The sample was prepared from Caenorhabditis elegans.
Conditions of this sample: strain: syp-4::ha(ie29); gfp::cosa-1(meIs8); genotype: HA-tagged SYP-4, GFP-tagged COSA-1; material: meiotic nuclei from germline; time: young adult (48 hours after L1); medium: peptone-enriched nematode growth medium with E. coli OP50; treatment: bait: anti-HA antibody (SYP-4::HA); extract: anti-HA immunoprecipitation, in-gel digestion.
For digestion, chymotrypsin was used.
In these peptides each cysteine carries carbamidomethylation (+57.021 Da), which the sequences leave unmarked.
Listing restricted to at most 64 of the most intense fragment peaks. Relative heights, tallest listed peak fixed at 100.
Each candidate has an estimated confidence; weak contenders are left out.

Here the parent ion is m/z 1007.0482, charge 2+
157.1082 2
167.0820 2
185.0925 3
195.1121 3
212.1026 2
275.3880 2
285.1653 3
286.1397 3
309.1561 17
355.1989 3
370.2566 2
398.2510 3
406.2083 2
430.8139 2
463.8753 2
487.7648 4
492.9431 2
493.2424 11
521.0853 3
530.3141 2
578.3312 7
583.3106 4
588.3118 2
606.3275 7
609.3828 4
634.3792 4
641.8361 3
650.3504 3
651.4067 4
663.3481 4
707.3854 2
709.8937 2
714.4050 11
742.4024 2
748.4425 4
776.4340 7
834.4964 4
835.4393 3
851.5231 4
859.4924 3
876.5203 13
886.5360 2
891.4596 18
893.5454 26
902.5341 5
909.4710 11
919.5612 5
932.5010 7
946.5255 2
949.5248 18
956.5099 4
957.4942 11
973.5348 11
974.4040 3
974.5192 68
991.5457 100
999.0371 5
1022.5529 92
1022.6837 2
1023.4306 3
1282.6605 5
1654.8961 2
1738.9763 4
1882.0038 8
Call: RQLPRPQDPPNPSIGIDL
Match confidence: highly likely, 90%
Precursor error: +0.8 ppm; Explained intensity: 69%; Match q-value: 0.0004; Observed mass: 2012.082 Da
Identified fragments:
167.0820 → internal-PS-18
185.0925 → internal-PS
195.1121 → internal-PP
212.1026 → internal-PN
285.1653 → b2
286.1397 → internal-GID
309.1561 → internal-PPN
355.1989 → internal-PSIG
370.2566 → a3
398.2510 → b3
406.2083 → internal-PPNP
493.2424 → internal-PPNPS
530.3141 → y5
583.3106 → internal-PSIGID
606.3275 → internal-PPNPSI
634.3792 → b5-17
641.8361 → b11-17^2
650.3504 → b11^2
651.4067 → b5
714.4050 → y7
742.4024 → b13^2
859.4924 → b7-17
876.5203 → b7
932.5010 → b17-18^2
973.5348 → b8-18
974.5192 → b8-17
991.5457 → b8
1022.5529 → y10
1282.6605 → b11-17
1882.0038 → b17